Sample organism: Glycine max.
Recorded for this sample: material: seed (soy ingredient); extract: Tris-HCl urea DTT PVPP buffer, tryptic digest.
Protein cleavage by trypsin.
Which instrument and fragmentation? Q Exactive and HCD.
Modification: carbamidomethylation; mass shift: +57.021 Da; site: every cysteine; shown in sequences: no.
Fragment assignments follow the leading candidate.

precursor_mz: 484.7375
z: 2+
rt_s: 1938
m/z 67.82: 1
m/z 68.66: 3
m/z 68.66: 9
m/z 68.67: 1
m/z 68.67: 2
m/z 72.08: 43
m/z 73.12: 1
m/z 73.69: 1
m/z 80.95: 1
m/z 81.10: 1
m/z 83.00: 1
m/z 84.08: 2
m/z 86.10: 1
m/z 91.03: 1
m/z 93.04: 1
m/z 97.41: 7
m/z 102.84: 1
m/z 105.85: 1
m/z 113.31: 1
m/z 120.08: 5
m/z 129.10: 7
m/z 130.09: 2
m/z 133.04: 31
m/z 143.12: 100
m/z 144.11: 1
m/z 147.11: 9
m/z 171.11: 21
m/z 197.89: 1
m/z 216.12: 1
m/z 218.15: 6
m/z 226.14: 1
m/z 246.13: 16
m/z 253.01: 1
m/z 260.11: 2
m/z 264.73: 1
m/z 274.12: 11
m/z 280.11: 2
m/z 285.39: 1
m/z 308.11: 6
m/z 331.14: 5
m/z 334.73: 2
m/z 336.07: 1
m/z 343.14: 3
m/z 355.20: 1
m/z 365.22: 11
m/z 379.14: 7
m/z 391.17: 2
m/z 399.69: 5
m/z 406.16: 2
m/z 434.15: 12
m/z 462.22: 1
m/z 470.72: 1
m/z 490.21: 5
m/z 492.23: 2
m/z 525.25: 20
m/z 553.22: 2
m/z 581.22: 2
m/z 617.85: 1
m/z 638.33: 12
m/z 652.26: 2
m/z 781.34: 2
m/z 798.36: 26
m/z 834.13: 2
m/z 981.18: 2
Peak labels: 143.12 is a2, 72.08 is immonium V, 133.04 is immonium C(cam), 798.36 is y6, 171.11 is b2, 525.25 is y4, 246.13 is CL-CO internal, 638.33 is y5, 434.15 is CLC internal, 365.22 is y3, 274.12 is CL internal, 147.11 is y1, 129.10 is y1-H2O, 379.14 is CFA internal, 308.11 is CF internal, 218.15 is y2, 331.14 is b3, 120.08 is immonium F, 399.69 is y6 2+, 280.11 is CF-CO internal, 130.09 is y1-NH3, 581.22 is CLCF internal, 492.23 is LCFA internal, 781.34 is y6-NH3, 260.11 is VC internal, 84.08 is immonium K-NH3, 391.17 is y6-NH3 2+, 86.10 is immonium L/I
Proposed sequence: AVCLCFAK (99%)
Modified residues: only the fixed ones | Calculated monoisotopic mass: 967.4619 Da | Explained intensity: 84% | Cleavages seen: 6 of 7 | Taxon: Glycine max